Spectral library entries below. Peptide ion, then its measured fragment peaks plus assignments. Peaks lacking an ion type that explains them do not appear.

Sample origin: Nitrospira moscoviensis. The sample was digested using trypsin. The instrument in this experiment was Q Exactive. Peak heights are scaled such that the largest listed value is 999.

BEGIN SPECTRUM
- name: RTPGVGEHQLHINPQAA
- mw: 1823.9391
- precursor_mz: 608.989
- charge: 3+
#mz,RelativeIntensity,label
161.092,302,y2+
258.156,165,b2+
297.155,243,int(PQA)
340.165,92,int(NPQ)
365.195,281,int(HIN)
369.178,349,y4-NH3+
386.206,330,y4+
412.231,116,b4+
417.717,155,b8++
481.745,644,b9++
538.288,452,b10++
606.816,999,b11++
663.356,225,b12++
669.371,126,a7+
697.366,405,b7+
720.381,780,b13++
834.425,208,b8+
962.492,178,b9+
1047.575,227,a10+
1075.562,430,b10+
END SPECTRUM
ID confidence: almost certain